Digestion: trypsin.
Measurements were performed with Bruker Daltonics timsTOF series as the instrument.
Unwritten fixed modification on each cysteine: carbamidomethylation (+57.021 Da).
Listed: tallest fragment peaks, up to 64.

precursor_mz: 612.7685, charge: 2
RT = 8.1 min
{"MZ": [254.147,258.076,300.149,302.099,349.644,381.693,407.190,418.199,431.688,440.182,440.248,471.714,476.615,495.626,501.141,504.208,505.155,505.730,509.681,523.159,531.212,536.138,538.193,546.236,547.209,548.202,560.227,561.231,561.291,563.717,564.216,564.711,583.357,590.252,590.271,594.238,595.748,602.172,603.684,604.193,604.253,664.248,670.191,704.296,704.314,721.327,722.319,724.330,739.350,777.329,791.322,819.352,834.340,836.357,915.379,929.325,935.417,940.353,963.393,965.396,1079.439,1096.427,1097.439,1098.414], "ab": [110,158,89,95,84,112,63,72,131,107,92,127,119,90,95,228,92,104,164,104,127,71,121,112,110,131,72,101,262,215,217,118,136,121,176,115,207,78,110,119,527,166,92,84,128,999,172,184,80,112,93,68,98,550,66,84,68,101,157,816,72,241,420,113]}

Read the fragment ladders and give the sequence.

The precursor, m/z 612.7685 with charge state 2+, has neutral mass 1223.522 Da.

y series | from C-terminus | start H2O + H+ (19.018):
y? 561.291: +542.273 = a gap (residues unknown)
y? 721.327: +160.036 = C(+57.02)
y? 836.357: +115.030 = tentatively D
y? 965.396: +129.039 = E
y? 1096.427: +131.031 = M
Gap from the last y ion to MH+: 128.10 = K

We read the b series from the N-terminus, starting from a proton (1.007):
b? 504.208: +503.201 = a gap (residues unknown)
b? 664.248: +160.040 = C(+57.02)
b? 777.329: +113.081 = L/I
b? 834.340: +57.011 = G
b? 963.393: +129.053 = E
Delta (MH+ - H2O - last b): 243.13 = a gap that could be D + K, or R + S

From these steps alone: KME<115.030>CLGE<243.13>. L = Leu or Ile.

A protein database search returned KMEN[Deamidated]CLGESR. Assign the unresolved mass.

N[Deamidated] weighs 115.027, for the gap of 115.030.
SR weighs 243.133, for the gap of 243.13.
Its calculated mass is 1223.527 Da, and the precursor gives 1223.522.

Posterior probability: 0.99
Marked peaks:
504.208  b4
561.291  y5
604.253  parent-NH3++
664.248  b5
704.296  y6-NH3
721.327  y6
777.329  b6
834.340  b7
836.357  y7
963.393  b8
965.396  y8
1096.427  y9